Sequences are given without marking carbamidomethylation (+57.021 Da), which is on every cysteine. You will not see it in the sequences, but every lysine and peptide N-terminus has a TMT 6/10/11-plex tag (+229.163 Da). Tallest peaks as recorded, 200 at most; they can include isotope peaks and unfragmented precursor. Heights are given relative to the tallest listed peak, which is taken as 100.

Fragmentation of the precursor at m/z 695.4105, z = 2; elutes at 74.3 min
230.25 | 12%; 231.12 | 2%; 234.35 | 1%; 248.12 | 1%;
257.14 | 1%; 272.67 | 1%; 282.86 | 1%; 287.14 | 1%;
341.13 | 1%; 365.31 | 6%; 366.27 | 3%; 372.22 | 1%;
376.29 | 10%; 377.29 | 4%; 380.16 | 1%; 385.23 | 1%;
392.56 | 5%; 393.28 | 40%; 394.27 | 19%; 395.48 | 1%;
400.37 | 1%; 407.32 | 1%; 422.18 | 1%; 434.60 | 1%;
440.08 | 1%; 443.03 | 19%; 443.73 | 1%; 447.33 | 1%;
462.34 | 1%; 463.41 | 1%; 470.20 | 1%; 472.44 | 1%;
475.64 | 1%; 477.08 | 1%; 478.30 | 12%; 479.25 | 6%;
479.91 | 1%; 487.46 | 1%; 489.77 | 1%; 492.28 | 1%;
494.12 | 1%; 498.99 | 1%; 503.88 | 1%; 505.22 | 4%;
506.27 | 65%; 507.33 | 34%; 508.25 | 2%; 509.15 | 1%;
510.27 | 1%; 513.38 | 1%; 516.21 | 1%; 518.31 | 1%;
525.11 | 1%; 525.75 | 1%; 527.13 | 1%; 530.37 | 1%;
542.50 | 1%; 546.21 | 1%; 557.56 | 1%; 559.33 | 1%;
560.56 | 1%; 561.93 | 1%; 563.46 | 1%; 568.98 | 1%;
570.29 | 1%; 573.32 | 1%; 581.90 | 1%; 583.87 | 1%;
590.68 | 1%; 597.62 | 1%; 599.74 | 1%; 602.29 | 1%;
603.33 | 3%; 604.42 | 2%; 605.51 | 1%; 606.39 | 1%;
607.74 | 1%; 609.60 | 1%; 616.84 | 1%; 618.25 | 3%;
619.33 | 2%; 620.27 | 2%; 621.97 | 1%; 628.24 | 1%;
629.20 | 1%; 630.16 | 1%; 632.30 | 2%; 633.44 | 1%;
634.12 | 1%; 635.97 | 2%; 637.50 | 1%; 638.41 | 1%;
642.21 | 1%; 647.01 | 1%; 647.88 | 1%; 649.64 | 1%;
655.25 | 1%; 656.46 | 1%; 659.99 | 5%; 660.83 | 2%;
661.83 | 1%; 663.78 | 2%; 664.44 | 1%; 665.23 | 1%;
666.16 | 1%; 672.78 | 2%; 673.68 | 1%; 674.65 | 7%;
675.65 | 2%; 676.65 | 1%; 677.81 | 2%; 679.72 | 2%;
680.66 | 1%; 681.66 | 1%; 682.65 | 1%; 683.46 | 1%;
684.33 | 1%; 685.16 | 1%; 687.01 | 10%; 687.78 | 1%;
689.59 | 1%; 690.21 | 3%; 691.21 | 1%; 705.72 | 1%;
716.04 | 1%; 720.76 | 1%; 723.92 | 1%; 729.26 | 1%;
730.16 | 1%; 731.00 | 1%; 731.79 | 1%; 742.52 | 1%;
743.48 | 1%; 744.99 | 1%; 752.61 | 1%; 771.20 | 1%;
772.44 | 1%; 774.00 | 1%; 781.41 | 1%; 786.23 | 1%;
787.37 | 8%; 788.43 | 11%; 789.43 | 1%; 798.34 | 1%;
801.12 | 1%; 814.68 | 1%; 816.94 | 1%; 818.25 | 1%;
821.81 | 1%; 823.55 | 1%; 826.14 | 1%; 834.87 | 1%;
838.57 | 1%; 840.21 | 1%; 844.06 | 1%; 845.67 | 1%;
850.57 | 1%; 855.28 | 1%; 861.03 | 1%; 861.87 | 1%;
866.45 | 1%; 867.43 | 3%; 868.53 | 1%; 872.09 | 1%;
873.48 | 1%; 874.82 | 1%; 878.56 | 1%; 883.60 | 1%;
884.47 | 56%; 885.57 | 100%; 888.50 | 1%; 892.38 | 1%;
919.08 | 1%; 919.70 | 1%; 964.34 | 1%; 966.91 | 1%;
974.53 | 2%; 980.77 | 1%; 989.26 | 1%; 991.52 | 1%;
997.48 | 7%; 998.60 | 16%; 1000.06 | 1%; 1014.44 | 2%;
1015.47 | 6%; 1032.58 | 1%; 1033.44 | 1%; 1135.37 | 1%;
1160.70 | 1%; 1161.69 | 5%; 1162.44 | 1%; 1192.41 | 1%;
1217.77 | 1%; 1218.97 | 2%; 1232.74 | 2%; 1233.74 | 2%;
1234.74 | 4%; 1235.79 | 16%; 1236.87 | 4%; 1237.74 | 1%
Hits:
- YLPPANEK (0.99)
Modifications: only the fixed ones; Error: -0.4 ppm; Intensity explained: 52%; Bond coverage: 6 of 7; Protein: Highly reducing polyketide synthase sdnO (PAPYR_8743, A0ABQ8UFG9); Residues: 3334-3341; Species: Paratrimastix pyriformis; Neutral mass: 1388.806 Da; Order not fixed by the main ion series: A5-N6
Identified fragments: a1 = 365.31; y1 = 376.29; y1 isotope = 377.29; b1 = 393.28; y6^2+ = 443.03; a2 = 478.30; y2 = 505.22; b2 = 506.27; b3 = 603.33; y4 = 690.21; y4 isotope = 691.21; y5 = 787.37; y6 = 884.47; b6 = 885.57; b7 = 1014.44

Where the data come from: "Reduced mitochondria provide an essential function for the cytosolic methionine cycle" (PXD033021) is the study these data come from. The sample originates from Paratrimastix pyriformis. Sample details: material: cells; tmt channels: differential centrifugation subcellular fractions (LOPIT). Proteins were subjected to digestion with trypsin. Spectra were recorded on Orbitrap Fusion using CID fragmentation. Expect fragment mass errors of up to 0.5 m/z.